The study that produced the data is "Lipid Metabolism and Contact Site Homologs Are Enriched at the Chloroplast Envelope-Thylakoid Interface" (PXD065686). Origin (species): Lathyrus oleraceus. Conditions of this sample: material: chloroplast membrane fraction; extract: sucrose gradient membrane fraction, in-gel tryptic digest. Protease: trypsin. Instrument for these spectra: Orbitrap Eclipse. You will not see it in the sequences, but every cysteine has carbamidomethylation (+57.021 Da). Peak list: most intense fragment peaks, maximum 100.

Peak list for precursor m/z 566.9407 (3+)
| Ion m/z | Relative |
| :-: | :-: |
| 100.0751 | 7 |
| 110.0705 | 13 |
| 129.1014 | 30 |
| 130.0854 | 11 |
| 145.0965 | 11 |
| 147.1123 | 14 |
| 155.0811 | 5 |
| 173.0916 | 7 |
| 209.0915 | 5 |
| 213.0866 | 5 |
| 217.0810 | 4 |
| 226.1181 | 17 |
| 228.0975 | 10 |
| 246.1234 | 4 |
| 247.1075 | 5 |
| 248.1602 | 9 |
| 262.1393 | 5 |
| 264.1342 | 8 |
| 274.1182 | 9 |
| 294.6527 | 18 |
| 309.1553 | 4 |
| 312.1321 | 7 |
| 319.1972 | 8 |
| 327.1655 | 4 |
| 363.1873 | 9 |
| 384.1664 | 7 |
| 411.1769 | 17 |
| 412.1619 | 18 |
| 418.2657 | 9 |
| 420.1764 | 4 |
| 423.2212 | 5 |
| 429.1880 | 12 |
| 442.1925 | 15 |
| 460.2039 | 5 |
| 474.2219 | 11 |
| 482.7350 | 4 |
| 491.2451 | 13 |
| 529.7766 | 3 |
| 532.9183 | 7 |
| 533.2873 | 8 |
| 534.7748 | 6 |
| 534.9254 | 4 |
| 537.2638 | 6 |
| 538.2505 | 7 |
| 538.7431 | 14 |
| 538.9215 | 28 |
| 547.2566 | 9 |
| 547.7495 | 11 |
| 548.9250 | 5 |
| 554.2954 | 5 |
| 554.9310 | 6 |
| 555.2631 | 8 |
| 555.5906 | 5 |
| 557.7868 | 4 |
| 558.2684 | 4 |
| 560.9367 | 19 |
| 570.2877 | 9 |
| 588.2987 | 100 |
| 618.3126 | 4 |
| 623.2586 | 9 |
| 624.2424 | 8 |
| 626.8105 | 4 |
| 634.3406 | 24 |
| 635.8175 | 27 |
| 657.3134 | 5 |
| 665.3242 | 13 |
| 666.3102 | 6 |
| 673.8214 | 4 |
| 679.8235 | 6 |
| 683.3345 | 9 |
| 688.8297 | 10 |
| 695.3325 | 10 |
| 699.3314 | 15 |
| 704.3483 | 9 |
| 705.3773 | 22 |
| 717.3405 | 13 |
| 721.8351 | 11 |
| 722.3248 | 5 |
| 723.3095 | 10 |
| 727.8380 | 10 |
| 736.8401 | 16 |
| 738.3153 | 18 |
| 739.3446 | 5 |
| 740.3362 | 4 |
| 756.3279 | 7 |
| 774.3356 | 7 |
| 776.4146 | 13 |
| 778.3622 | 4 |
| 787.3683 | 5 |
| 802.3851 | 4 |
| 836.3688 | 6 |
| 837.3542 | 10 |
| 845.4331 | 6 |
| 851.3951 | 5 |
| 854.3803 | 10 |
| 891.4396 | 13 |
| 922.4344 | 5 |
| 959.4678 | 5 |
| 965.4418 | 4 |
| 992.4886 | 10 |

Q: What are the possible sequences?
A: QYHPDVNKEPGATDK
Posterior probability: 0.99

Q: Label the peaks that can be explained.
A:
  147.1123 y1
  262.1393 y2
  363.1873 y3
  491.2451 y5
  246.1234 y5++
  588.2987 y6
  294.6527 y6++
  717.3405 y7
  845.4331 y8
  423.2212 y8++
  529.7766 y10++
  635.8175 y12++
  704.3483 y13++
  429.1880 b3
  740.3362 b6
  854.3803 b7
  129.1014 y1-H2O
  130.0854 y1-NH3
  173.0916 y3-H2O++
  474.2219 y5-NH3
  570.2877 y6-H2O
  699.3314 y7-H2O
  626.8105 y12-H2O++
  274.1182 b2-H2O
  411.1769 b3-H2O
  412.1619 b3-NH3
  623.2586 b5-H2O
  624.2424 b5-NH3
  312.1321 b5-H2O++
  722.3248 b6-H2O
  723.3095 b6-NH3
  836.3688 b7-H2O
  837.3542 b7-NH3
  965.4418 b8-NH3
  482.7350 b8-H2O++
  547.2566 b9-H2O++
  547.7495 b9-NH3++
  264.1342 a2
  560.9367 prec-H2O+++
  155.0811 int. PG
  213.0866 int. PD
  217.0810 int. TD
  226.1181 int. PGA
  327.1655 int. PGAT
  442.1925 int. PGATD
  554.2954 int. PDVNK
  683.3345 int. PDVNKE
  110.0705 immonium H

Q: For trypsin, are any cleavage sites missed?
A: The enzyme failed to cut after K8, giving a count of 1.

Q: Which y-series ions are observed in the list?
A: y1, y2, y3, y5, y6, y7, y8, y10, y12 and y13.